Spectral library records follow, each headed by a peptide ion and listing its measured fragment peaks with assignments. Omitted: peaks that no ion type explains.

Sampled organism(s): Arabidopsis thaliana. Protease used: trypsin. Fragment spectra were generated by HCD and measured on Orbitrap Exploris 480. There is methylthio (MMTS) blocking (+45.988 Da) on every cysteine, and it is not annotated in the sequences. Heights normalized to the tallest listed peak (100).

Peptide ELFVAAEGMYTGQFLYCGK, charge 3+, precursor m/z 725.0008
120.081 (63%) (immonium F); 129.103 (16%) (y1-H2O); 136.076 (100%) (immonium Y); 147.113 (11%) (y1)
204.136 (20%) (y2); 215.140 (42%) (a2); 219.149 (11%) (int FV-CO); 243.135 (31%) (b2)
247.146 (13%) (int FV); 353.132 (26%) (y3); 371.192 (10%) (int VAAE); 372.193 (21%) (b3-H2O)
390.203 (14%) (b3); 471.263 (12%) (b4-H2O); 516.195 (51%) (y4); 629.280 (12%) (y5)
631.349 (9%) (b6); 776.347 (16%) (y6); 817.412 (14%) (b8); 961.433 (22%) (y8)
1062.479 (27%) (y9); 1225.546 (13%) (y10)
Chance of being right: 99%

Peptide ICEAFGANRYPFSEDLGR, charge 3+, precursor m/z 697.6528
120.081 (16%) (immonium F); 175.119 (19%) (y1); 235.094 (65%) (a2); 235.107 (13%) (int FS)
263.089 (32%) (b2); 279.047 (26%) (int CE); 345.225 (59%) (y3); 392.132 (23%) (b3)
703.844 (11%) (y12-H2O++); 732.356 (13%) (y13-H2O++); 741.360 (70%) (y13++); 814.898 (78%) (y14++)
850.412 (58%) (y15++); 914.939 (77%) (y16++); 915.439 (100%) (y16++ isotope); 920.448 (35%) (y8)
989.437 (90%) (y17++); 1083.520 (17%) (y9)
Chance of being right: 99%

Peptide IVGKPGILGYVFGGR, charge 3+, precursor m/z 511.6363
120.081 (64%) (immonium F); 136.076 (70%) (immonium Y); 185.166 (88%) (a2); 186.124 (52%) (int GK)
213.161 (30%) (b2); 289.162 (45%) (y3); 436.232 (100%) (y4); 535.299 (50%) (y5)
568.317 (39%) (y11++); 665.438 (29%) (b7); 755.387 (74%) (y7); 868.468 (42%) (y8)
1135.637 (59%) (y11)
Chance of being right: 99%

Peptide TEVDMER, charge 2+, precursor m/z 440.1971
158.093 (4%) (y1-NH3); 175.120 (21%) (y1); 203.103 (74%) (a2); 213.088 (5%) (b2-H2O)
215.104 (3%) (int VD); 231.098 (51%) (b2); 287.137 (4%) (y2-NH3); 304.163 (5%) (y2)
418.177 (4%) (y3-NH3); 435.203 (40%) (y3); 550.230 (43%) (y4); 632.274 (2%) (y5-NH3)
649.299 (100%) (y5); 760.336 (7%) (y6-H2O); 778.342 (15%) (y6)
Chance of being right: 99%

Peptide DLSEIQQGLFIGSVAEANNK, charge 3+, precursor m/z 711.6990
120.081 (94%) (immonium F); 129.102 (20%) (y1-H2O); 171.113 (10%) (int GL); 201.124 (84%) (a2)
217.083 (12%) (int SE); 229.119 (36%) (b2); 242.151 (6%) (int IQ); 244.130 (9%) (y2-NH3)
261.158 (17%) (y2); 298.141 (13%) (b3-H2O); 299.173 (6%) (int QGL); 316.151 (8%) (b3)
318.182 (10%) (int GLF); 330.167 (10%) (int LSE); 358.173 (6%) (y3-NH3); 375.199 (22%) (y3)
427.183 (18%) (b4-H2O); 427.232 (6%) (int IQQG); 429.212 (7%) (y4-NH3); 445.193 (20%) (b4)
446.237 (35%) (y4); 557.270 (11%) (y5-H2O); 558.282 (12%) (b5); 575.279 (34%) (y5)
629.291 (10%) (y6-NH3); 646.317 (78%) (y6); 745.385 (18%) (y7); 814.400 (9%) (b7)
832.417 (23%) (y8); 853.408 (7%) (b8-H2O); 871.422 (39%) (b8); 889.439 (100%) (y9)
966.494 (9%) (b9-H2O); 984.501 (26%) (b9); 1002.527 (26%) (y10); 1113.568 (7%) (b10-H2O)
1131.579 (17%) (b10); 1149.598 (15%) (y11); 1319.699 (7%) (y13)
Chance of being right: 99%